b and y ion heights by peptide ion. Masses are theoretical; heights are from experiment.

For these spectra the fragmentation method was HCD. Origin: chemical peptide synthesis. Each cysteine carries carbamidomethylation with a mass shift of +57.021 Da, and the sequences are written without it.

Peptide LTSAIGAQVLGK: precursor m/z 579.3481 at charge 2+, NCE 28
(147.113,2) y1
(204.134,16) y2
(215.139,33) b2
(302.171,3) b3
(317.218,10) y3
(373.208,22) b4
(393.248,10) y8^2+
(416.287,6) y4
(428.766,1) y9^2+
(472.282,2) y10^2+
(486.292,6) b5
(522.806,2) y11^2+
(543.314,1) b6
(544.345,5) y5
(614.351,1) b7
(615.382,11) y6
(672.404,100) y7
(742.409,1) b8
(785.488,39) y8
(841.478,2) b9
(856.525,16) y9
(943.557,67) y10
(954.562,1) b10
(1011.583,1) b11
(1044.605,9) y11

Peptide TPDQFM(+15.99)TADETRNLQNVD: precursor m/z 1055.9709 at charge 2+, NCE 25
(199.108,5) b2
(233.113,3) y2
(314.135,11) b3
(347.156,8) y3
(442.193,20) b4
(475.215,13) y4
(588.299,2) y5
(589.262,18) b5
(702.342,2) y6
(736.297,14) b6
(762.325,5) b13^2+
(818.867,8) b14^2+
(837.345,7) b7
(858.443,10) y7
(882.896,34) b15^2+
(899.407,9) y15^2+
(908.382,12) b8
(939.918,65) b16^2+
(956.921,2) y16^2+
(959.490,17) y8
(989.452,100) b17^2+
(1005.447,20) y17^2+
(1023.409,12) b9
(1088.533,15) y9
(1152.451,6) b10
(1203.560,22) y10
(1274.597,17) y11
(1375.645,19) y12
(1409.600,4) b12
(1522.680,12) y13
(1636.727,9) b14
(1669.749,8) y14
(1764.786,5) b15
(1912.834,1) y16

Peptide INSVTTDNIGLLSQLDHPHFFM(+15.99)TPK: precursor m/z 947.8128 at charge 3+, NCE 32
(147.113,12) y1
(228.134,81) b2
(244.166,52) y2
(315.166,64) b3
(345.213,11) y3
(639.317,17) y5
(786.385,12) y6
(800.882,34) y13^2+
(857.424,13) y14^2+
(942.477,100) y16^2+
(999.019,20) y17^2+
(1020.497,78) y8
(1056.041,22) y18^2+
(1113.554,17) y19^2+
(1164.078,44) y20^2+
(1214.602,92) y21^2+
(1272.583,13) y10
(1600.758,16) y13

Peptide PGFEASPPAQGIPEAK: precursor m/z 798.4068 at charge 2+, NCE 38
(147.113,32) y1
(155.081,89) b2
(218.150,49) y2
(302.150,36) b3
(347.193,6) y3
(431.193,32) b4
(444.245,100) y4
(502.230,12) b5
(504.280,6) y10^2+
(557.329,4) y5
(589.262,8) b6
(614.351,5) y6
(686.314,5) b7
(854.404,5) b9
(910.499,11) y9
(1007.552,33) y10
(1094.584,4) y11

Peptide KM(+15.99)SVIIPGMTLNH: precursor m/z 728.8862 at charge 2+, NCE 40
(156.077,100) y1
(270.120,13) y2
(276.138,4) b2
(383.204,3) y3
(462.238,1) b4
(484.251,4) y4
(575.322,2) b5
(615.292,4) y5
(672.313,2) y6
(688.406,4) b6
(769.366,13) y7
(882.450,2) y8

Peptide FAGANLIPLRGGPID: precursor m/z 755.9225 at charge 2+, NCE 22
(134.045,1) y1
(219.113,2) b2
(276.134,4) b3
(344.182,3) y3
(347.171,5) b4
(401.203,1) y4
(412.735,1) y8^2+
(458.225,2) y5
(461.214,5) b5
(469.277,3) y9^2+
(574.298,17) b6
(582.840,1) y11^2+
(584.335,1) b12^2+
(614.326,3) y6
(618.359,1) y12^2+
(632.862,3) b13^2+
(646.870,2) y13^2+
(682.388,1) y14^2+
(687.382,35) b7
(689.404,11) b14^2+
(727.410,1) y7
(784.435,1) b8
(824.462,100) y8
(897.519,1) b9
(937.547,20) y9
(1050.631,5) y10
(1053.620,2) b10
(1110.642,1) b11
(1164.674,6) y11
(1167.663,2) b12
(1235.711,1) y12
(1292.732,1) y13

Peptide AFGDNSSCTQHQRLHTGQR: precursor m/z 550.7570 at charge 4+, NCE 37
(175.119,30) y1
(219.113,21) b2
(454.576,15) y11^3+
(461.247,20) y4
(498.278,34) y8^2+
(507.920,26) y12^3+
(565.941,23) y14^3+
(566.808,50) y9^2+
(598.306,18) y5
(630.837,23) y10^2+
(681.361,72) y11^2+
(711.390,23) y6
(761.376,59) y12^2+
(804.892,100) y13^2+
(848.408,72) y14^2+
(905.430,35) y15^2+

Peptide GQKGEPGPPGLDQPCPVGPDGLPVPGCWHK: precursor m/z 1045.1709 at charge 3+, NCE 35
(147.113,2) y1
(186.087,5) b2
(284.172,12) y2
(314.182,3) b3
(371.204,5) b4
(470.251,8) y3
(500.246,22) b5
(597.299,3) b6
(630.282,4) y4
(654.321,5) b7
(687.303,5) y5
(751.373,4) b8
(784.356,100) y6
(808.406,5) y15^2+
(848.426,2) b9
(883.424,4) y7
(980.477,47) y8
(992.465,2) b20^2+
(1018.532,4) b11
(1077.518,2) b22^2+
(1133.559,8) b12
(1150.583,12) y10
(1261.617,11) b13
(1317.633,2) y25^2+
(1362.662,7) y12
(1419.684,11) y13
(1518.701,5) b15
(1518.752,5) y14
(1615.805,5) y15

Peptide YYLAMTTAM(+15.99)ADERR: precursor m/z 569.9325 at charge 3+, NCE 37
(166.114,5) y2^2+
(175.119,82) y1
(230.635,15) y3^2+
(288.148,2) y4^2+
(323.667,5) y5^2+
(327.134,100) b2
(397.185,3) y6^2+
(432.703,3) y7^2+
(440.218,11) b3
(460.263,52) y3
(483.227,7) y8^2+
(533.751,17) y9^2+
(575.290,5) y4
(599.271,21) y10^2+
(634.790,36) y11^2+
(646.327,10) y5
(691.332,46) y12^2+
(772.863,10) y13^2+

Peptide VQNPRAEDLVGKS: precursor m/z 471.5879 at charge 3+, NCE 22
(106.050,2) y1
(195.621,1) y4^2+
(228.134,57) b2
(234.145,2) y2
(252.163,1) y5^2+
(291.166,7) y3
(298.169,1) b5^2+
(309.676,1) y6^2+
(333.688,1) b6^2+
(342.177,7) b3
(374.198,1) y7^2+
(390.235,3) y4
(398.209,1) b7^2+
(439.230,1) b4
(455.723,3) b8^2+
(487.767,1) y9^2+
(503.319,3) y5
(512.265,3) b9^2+
(536.293,29) y10^2+
(561.799,1) b10^2+
(590.309,1) b11^2+
(593.315,100) y11^2+
(618.346,1) y6
(654.357,1) b12^2+
(657.344,24) y12^2+
(747.388,1) y7
(795.411,1) b7
(818.425,1) y8
(910.438,1) b8
(1023.522,1) b9
(1122.590,1) b10
(1179.612,1) b11

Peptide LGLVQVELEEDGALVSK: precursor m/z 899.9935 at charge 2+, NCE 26
(147.113,5) y1
(171.113,2) b2
(234.145,37) y2
(284.197,56) b3
(333.213,15) y3
(383.265,29) b4
(446.297,10) y4
(511.324,29) b5
(517.334,3) y5
(574.356,18) y6
(610.392,30) b6
(689.383,13) y7
(708.864,11) y13^2+
(739.435,15) b7
(758.399,12) y14^2+
(818.425,23) y8
(852.519,11) b8
(947.468,41) y9
(981.562,7) b9
(1060.552,47) y10
(1110.604,3) b10
(1189.595,100) y11
(1225.631,2) b11
(1282.652,4) b12
(1288.663,75) y12
(1353.690,9) b13
(1416.722,65) y13
(1466.774,6) b14
(1515.790,10) y14
(1565.842,6) b15

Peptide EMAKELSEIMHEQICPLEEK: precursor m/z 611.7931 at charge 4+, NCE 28
(147.113,3) y1
(261.090,1) b2
(276.155,7) y2
(308.171,11) y5^2+
(388.186,5) y6^2+
(405.198,7) y3
(518.282,6) y4
(573.279,1) y9^2+
(615.335,100) y5
(641.808,8) y10^2+
(702.349,2) b6
(705.015,2) y17^3+
(707.329,10) y11^2+
(714.828,8) b12^2+
(728.694,7) y18^3+
(763.871,11) y12^2+
(772.374,3) y19^3+
(775.365,15) y6
(778.858,13) b13^2+
(828.392,10) y13^2+
(835.400,11) b14^2+
(871.908,10) y14^2+
(888.450,3) y7
(915.415,1) b15^2+
(928.450,1) y15^2+
(992.971,4) y16^2+
(1016.508,1) y8
(1145.551,1) y9
(1282.610,1) y10